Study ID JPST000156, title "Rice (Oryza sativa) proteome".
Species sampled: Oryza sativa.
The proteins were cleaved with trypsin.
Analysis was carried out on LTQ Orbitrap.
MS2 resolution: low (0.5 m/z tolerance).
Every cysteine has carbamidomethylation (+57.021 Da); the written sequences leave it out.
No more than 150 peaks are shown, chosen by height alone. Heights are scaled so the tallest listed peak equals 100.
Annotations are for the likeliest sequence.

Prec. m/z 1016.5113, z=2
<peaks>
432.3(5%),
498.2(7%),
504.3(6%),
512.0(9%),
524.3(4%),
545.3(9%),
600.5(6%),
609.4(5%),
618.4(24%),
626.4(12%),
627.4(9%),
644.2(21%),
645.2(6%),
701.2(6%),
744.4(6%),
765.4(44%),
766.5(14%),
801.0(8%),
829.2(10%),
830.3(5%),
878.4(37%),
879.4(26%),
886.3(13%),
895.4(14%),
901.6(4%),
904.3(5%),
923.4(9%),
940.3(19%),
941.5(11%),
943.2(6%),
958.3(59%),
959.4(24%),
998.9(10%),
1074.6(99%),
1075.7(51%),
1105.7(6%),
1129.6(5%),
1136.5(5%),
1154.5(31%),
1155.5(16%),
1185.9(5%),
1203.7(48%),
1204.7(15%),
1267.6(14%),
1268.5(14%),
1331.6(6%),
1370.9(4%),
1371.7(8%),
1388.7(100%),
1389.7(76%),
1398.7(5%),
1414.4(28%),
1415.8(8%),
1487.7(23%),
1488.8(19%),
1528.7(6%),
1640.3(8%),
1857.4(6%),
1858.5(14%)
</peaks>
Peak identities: b4 at 432.3; y4 at 504.3; b5 at 545.3; y5 at 618.4; b6-H2O at 626.4; b6 at 644.2; b6 13C at 645.2; b7 at 701.2; y13^2 at 744.4; y6 at 765.4; y6 13C at 766.5; y14^2 at 801.0; b8 or y15^2 at 829.2; y7 at 878.4; y7 13C at 879.4; y16^2 at 895.4; b9-H2O at 940.3; b9-H2O 13C at 941.5; b9 at 958.3; b9 13C at 959.4; y9 at 1074.6; y9 13C at 1075.7; b11-H2O at 1136.5; b11 at 1154.5; b11 13C at 1155.5; y10 at 1203.7; y10 13C at 1204.7; b12 at 1267.6; y11 at 1331.6; y12-NH3 at 1371.7; y12 at 1388.7; y12 13C at 1389.7; y13 at 1487.7; y13 13C at 1488.8; b14 at 1528.7
Likeliest peptide: DQMGLVGQEPVLFNDTIR (prob. 99%)
Mods: none | Formula: C88H142N24O29S | Monoisotopic mass: 2031.0095 Da | Mass error: -0.7 ppm | Backbone bonds with an ion: 11 of 17 | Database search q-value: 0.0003 | Observed mass: 2031.008 Da | Stretches of unproven order: D1-Q2, M3-G4, P10-V11, D15-R18